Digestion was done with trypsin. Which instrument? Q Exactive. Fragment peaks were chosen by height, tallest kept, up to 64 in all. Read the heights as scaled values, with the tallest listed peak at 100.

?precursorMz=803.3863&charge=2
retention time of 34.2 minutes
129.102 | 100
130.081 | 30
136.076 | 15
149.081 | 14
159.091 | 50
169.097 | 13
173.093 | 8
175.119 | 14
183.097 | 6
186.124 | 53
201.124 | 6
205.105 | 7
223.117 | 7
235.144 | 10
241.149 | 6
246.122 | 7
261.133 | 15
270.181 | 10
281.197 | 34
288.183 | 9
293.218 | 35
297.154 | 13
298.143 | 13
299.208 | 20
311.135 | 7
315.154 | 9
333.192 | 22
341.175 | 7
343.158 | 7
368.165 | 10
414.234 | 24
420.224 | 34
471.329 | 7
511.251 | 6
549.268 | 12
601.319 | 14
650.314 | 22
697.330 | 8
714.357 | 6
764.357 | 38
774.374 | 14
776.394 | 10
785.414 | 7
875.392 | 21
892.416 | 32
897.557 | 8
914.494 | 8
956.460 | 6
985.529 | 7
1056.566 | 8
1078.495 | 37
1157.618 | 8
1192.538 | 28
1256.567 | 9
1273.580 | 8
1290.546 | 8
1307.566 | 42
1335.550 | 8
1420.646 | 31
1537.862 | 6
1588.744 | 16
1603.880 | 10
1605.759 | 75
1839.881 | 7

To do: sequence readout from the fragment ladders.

Precursor m/z 803.3863, charge 2+, neutral mass 1604.758 Da.

y series, C-terminal residue first, counted from water plus a proton (19.018):
y2 333.192: +314.174 = a gap (could be K + W, in either order)
y3 420.224: +87.032 = S
y4 549.268: +129.044 = E
y5 650.314: +101.046 = T
y6 764.357: +114.043 = N
y7 892.416: +128.059 = Q
y8 1078.495: +186.079 = W
y9 1192.538: +114.043 = N
y10 1307.566: +115.028 = D
y11 1420.646: +113.080 = L/I
How far from the last y ion to MH+? 185.12 = a gap (could be G + K, in either order)

The b series goes from the N-terminus, and its starting value is a proton (1.007):
b2 186.124: +185.117 = a gap (could be G + K, in either order)
b3 299.208: +113.084 = L/I
b4 414.234: +115.026 = D
b6 714.357: +300.123 = a gap (could be H + Y, or N + W, in either order)
b8 956.460: +242.103 = a gap (could be N + Q, in either order)
b? 1273.580: +317.120 = a gap (could be M + W, in either order)
MH+ minus water minus the last b ion: 314.17 = a gap (could be K + W, in either order)

These singly charged ions give only part of the sequence: <185.117>LDNWQNTES<314.174>. L is written for L/I.

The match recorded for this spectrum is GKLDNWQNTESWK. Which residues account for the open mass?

GK accounts for the 185.117 gap (calc. 185.116).
WK accounts for the 314.174 gap (calc. 314.174).
Total: 1604.758 Da calculated, 1604.758 Da from the precursor.

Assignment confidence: 0.99
Fragment annotation: 129.102 (y1-18), 159.091 (imm(W)), 169.097 (b2-17), 186.124 (b2), 281.197 (b3-18), 299.208 (b3), 333.192 (y2), 414.234 (b4), 420.224 (y3), 511.251 (b5-17), 549.268 (y4), 650.314 (y5), 697.330 (b6-17), 714.357 (b6), 764.357 (y6), 875.392 (y7-17), 892.416 (y7), 956.460 (b8), 1078.495 (y8), 1192.538 (y9), 1273.580 (b11), 1290.546 (y10-17), 1307.566 (y10), 1420.646 (y11), 1605.759 (p)